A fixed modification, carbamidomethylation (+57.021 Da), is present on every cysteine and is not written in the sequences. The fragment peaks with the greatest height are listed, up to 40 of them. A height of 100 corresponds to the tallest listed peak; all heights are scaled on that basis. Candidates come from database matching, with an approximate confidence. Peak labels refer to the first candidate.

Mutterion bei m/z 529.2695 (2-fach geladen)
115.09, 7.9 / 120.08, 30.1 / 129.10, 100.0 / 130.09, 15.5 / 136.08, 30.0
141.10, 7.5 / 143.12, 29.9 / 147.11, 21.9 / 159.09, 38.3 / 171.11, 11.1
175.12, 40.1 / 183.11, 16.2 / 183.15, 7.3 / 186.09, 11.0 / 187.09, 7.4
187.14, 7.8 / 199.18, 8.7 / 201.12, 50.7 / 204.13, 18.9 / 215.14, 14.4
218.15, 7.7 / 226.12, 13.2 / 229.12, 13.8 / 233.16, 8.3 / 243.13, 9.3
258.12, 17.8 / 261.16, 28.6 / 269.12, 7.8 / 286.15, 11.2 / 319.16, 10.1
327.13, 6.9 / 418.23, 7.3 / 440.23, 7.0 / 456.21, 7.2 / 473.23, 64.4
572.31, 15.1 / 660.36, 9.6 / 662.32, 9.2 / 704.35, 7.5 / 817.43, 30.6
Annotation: y1-18 (129.10); y1-17 (130.09); y1 (147.11); imm. W (159.09); a2 (201.12); b2 (229.12); y2 (261.16); internal-PDN (327.13); y4-17 (456.21); y4 (473.23); y5 (572.31)
Likeliest peptide: EVAWVPDNK (0.99)
Modified residues: none
Elemental formula: C48H72N12O15
Mass error: +0.4 ppm
Intensity explained: 47%
Backbone bonds with an ion: 5 of 8
Stretches of unproven order: E1-V2, A3-W4, P6-D7

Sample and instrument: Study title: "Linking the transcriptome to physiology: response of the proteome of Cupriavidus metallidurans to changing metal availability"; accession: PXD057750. The sample was taken from Cupriavidus metallidurans CH34. Experimental condition: medium: Tris-buffered mineral salt medium with sodium gluconate. Enzymatic digestion was performed using trypsin. Fragmentation was carried out by HCD, with Orbitrap Exploris 480 as the instrument.